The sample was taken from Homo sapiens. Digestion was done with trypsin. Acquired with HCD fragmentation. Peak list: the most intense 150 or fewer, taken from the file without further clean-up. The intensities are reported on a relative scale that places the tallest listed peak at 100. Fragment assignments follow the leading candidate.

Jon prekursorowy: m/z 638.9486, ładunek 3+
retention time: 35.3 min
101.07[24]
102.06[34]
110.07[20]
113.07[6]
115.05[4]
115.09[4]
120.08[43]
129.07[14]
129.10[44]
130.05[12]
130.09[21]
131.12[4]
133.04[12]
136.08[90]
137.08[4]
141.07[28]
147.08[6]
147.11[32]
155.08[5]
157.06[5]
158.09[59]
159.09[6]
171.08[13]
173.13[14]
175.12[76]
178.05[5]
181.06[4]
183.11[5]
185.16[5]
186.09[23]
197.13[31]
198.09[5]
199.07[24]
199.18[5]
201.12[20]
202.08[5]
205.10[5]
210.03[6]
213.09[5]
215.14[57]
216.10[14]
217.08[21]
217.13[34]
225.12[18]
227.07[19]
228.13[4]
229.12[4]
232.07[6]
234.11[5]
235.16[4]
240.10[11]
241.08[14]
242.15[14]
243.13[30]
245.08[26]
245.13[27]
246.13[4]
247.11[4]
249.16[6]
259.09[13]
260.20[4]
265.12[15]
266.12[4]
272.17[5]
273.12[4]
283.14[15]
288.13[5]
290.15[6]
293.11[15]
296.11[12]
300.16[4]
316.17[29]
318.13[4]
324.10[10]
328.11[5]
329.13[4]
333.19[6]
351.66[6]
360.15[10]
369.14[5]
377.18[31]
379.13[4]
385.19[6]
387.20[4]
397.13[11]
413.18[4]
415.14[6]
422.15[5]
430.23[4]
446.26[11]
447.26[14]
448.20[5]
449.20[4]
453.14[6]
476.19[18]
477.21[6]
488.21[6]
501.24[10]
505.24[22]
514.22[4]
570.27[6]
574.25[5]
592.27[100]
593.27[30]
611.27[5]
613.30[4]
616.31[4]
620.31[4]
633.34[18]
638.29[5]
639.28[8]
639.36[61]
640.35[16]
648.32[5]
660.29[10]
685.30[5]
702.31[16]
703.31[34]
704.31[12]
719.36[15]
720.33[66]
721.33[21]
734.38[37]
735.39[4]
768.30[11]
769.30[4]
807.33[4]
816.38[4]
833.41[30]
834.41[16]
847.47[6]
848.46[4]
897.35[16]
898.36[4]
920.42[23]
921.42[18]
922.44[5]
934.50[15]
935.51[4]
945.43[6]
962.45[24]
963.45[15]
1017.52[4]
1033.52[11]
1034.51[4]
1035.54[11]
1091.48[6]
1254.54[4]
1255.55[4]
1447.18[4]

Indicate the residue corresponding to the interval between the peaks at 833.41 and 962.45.
The difference is 129.04, which corresponds to glutamate (E), residue mass 129.04.

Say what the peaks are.
175.12  y1 +R
290.15  y2 +D
377.18  y3 +S
505.24  y4 +Q
592.27  y5 +S
720.33  y6 +Q
833.41  y7 +I
962.45  y8 +E
1091.48  y9 +E
186.09  b2 +NA
283.14  b3 +P
501.24  b5 +FA
273.12  y2-NH3
360.15  y3-NH3
488.21  y4-NH3
574.25  y5-H2O
702.31  y6-H2O
703.31  y6-NH3
351.66  y6-H2O++
816.38  y7-NH3
945.43  y8-NH3
266.12  b3-NH3
413.18  b4-NH3
158.09  a2
316.17  APF internal
422.15  YEE internal
453.14  C[Carbamidomethyl]YE internal
476.19  PFAC[Carbamidomethyl] internal
768.30  PFAC[Carbamidomethyl]YE internal
101.07  Imm-Q
102.06  Imm-E
120.08  Imm-F
133.04  Imm-C(cam)
136.08  Imm-Y
137.08  Imm-Y isotope
593.27  y5 isotope
704.31  y6-NH3 isotope
721.33  y6 isotope
769.30  PFAC[Carbamidomethyl]YE internal isotope
834.41  y7 isotope
963.45  y8 isotope

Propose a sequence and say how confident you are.
NAPFAC[Carbamidomethyl]YEEIQSQSDR
Estimated confidence: near certain
Close rivals: none found

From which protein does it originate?
Disintegrin and metalloproteinase domain-containing protein 32 (ADAM32, Q8TC27), residues 512 to 527.